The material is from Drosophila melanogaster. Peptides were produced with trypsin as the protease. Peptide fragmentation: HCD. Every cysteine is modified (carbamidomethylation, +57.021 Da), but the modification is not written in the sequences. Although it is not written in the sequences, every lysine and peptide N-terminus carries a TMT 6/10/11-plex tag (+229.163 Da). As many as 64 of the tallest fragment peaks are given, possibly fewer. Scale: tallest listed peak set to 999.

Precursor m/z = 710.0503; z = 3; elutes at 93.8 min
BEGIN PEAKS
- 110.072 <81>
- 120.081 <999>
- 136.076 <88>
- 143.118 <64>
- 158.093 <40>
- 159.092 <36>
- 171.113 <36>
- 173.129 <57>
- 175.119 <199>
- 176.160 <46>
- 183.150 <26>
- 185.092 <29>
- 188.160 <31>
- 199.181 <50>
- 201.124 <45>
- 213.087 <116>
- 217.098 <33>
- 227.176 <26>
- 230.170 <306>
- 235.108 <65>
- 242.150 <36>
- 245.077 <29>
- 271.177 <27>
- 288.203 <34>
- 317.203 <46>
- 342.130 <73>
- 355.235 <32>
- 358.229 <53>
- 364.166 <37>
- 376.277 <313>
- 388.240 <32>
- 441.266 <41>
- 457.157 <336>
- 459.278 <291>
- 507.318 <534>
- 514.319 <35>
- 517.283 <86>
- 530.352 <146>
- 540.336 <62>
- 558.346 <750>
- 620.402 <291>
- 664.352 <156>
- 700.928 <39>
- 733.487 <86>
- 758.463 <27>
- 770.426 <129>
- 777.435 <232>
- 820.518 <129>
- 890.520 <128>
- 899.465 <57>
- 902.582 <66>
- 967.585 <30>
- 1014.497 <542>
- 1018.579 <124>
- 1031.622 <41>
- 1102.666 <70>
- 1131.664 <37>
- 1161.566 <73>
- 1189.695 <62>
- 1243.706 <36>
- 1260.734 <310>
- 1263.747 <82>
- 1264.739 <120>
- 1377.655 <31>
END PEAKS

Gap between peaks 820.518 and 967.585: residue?
gap=147.067; residue=phenylalanine (F); residue mass=147.068

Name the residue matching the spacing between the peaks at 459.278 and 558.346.
For a gap of 99.068, the match is valine (V), with residue mass 99.068.

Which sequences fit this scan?
GATVPDEDFFSLIMK
Certainty: 0.99

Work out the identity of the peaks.
120.08 (immonium F); 558.35 (b4); 1014.50 (b8); 507.32 (y2); 457.16 (int(PDED)); 376.28 (y1); 230.17 (cleaved tag); 620.40 (y3); 459.28 (b3); 530.35 (a4); 820.52 (y5); 770.43 (b6); 213.09 (int(PD)); 733.49 (y4); 342.13 (int(PDE)); 1161.57 (b9); 235.11 (int(FS)); 540.34 (b4-H2O); 173.13 (int(TV-CO)); 899.47 (b7); 358.23 (b2); 199.18 (int(LI-CO)); 201.12 (int(TV)); 441.27 (b3-H2O); 217.10 (int(FS-H2O)); 1377.66 (b11-H2O); 967.59 (y6); 245.08 (int(DE)); 185.09 (int(PD-CO)); 227.18 (int(LI))

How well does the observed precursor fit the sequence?
Since the calculated m/z is 710.0515, the error works out to -1.7 ppm.